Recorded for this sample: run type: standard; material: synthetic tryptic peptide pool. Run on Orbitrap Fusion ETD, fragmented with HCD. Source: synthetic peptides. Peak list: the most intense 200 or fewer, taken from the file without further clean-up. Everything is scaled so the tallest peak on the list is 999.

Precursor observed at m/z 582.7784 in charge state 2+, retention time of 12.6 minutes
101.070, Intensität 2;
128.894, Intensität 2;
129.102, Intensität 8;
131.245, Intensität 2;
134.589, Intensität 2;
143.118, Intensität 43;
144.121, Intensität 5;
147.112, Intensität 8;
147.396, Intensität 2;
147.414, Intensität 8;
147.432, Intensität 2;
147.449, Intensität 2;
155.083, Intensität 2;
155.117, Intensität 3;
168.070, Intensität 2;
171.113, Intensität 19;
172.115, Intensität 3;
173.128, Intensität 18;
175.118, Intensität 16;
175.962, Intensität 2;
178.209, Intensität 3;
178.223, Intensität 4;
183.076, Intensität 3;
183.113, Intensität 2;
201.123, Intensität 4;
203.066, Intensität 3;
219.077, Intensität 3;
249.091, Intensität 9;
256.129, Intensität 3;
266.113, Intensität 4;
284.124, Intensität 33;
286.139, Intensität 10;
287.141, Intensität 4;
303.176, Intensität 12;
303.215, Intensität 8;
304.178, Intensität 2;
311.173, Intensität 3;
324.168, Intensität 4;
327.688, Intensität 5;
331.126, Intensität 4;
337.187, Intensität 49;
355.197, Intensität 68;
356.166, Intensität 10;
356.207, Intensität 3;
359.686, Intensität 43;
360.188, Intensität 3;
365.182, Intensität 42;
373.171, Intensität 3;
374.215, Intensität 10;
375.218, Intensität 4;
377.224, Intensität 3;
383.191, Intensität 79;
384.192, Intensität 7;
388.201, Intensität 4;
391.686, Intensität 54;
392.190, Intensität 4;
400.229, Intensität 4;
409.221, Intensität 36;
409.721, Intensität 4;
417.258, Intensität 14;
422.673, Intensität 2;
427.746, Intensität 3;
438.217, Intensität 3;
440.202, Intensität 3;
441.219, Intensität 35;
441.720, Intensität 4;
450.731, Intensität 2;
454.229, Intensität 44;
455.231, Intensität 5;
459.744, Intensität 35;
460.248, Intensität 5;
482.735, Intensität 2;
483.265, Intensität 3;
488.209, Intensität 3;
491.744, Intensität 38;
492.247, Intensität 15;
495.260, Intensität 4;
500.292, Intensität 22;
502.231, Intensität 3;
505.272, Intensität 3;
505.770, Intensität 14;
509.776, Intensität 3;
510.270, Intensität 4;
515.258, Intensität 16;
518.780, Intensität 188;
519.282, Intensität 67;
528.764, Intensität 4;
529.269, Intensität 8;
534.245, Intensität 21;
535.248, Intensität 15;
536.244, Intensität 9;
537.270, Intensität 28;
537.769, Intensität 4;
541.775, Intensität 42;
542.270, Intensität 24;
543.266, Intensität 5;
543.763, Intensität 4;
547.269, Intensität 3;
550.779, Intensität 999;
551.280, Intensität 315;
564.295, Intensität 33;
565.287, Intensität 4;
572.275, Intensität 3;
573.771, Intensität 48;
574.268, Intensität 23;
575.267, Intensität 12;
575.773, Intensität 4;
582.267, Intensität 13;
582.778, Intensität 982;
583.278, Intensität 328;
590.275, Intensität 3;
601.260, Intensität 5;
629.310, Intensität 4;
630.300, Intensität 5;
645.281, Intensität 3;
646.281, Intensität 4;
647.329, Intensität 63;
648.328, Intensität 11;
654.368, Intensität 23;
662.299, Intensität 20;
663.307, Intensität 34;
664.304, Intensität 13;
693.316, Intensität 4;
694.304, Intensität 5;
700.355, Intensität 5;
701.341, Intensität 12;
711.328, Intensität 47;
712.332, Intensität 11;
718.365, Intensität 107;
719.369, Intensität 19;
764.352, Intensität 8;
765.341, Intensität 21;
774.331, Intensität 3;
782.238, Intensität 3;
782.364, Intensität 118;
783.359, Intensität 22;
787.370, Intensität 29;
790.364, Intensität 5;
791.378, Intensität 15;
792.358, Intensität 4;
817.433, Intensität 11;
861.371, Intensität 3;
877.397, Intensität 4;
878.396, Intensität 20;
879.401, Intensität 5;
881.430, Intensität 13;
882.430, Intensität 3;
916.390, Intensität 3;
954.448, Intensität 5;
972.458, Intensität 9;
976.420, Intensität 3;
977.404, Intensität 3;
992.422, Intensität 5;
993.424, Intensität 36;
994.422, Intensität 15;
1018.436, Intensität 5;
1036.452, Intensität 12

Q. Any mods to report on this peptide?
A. Yes, it carries cyclisation to pyroglutamate on the N-terminus, oxidation on M6 and oxidation on M7.

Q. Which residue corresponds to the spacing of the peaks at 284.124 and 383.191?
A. The difference is 99.067, which corresponds to valine (V), residue mass 99.068.

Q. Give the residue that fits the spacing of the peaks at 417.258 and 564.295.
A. The spacing comes out at 147.037. That corresponds to methionine (M) with oxidation, residue mass 147.035.

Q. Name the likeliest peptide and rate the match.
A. [Gln->pyro-Glu]-QATVAM[Oxidation]M[Oxidation]NRK (99%)

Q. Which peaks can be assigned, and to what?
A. 101.070 is immonium Q; 129.102 is y1-H2O; 147.112 is y1; 155.083 is a2; 183.076 is b2; 256.129 is a3; 266.113 is b3-H2O; 284.124 is b3; 303.215 is y2; 324.168 is y5-CH4SO 2+; 355.197 is a4; 356.166 is y5 2+; 359.686 is y6-CH4SO 2+; 360.188 is y6-CH4SO 2+ isotope; 365.182 is b4-H2O; 383.191 is b4; 384.192 is b4 isotope; 391.686 is y6 2+; 392.190 is y6 2+ isotope; 400.229 is y3-NH3; 409.221 is y7-CH4SO 2+; 409.721 is y7-CH4SO 2+ isotope; 417.258 is y3; 441.219 is y7 2+; 441.720 is y7 2+ isotope; 454.229 is b5; 455.231 is b5 isotope; 459.744 is y8-CH4SO 2+; 460.248 is y8-CH4SO 2+ isotope; 482.735 is y8-H2O 2+; 491.744 is y8 2+; 492.247 is y8 2+ isotope; 500.292 is y4-CH4SO; 537.270 is b6-CH4SO; 547.269 is y4-NH3; 550.779 is p-CH4SO 2+; 551.280 is p-CH4SO 2+ isotope; 564.295 is y4; 573.771 is p-H2O 2+; 574.268 is p-H2O 2+ isotope; 582.778 is p 2+; 583.278 is p 2+ isotope; 601.260 is b6; 647.329 is y5-CH4SO; 648.328 is y5-CH4SO isotope; 694.304 is y5-NH3; 711.328 is y5; 712.332 is y5 isotope; 718.365 is y6-CH4SO; 719.369 is y6-CH4SO isotope; 765.341 is y6-NH3; 782.364 is y6; 783.359 is y6 isotope; 817.433 is y7-CH4SO; 881.430 is y7; 882.430 is y7 isotope; 954.448 is b9-CH4SO; 1018.436 is b9

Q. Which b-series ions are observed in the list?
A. b2, b3, b4, b5, b6 and b9.

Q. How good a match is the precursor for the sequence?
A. We calculate m/z 582.7786, so the error is -0.4 ppm.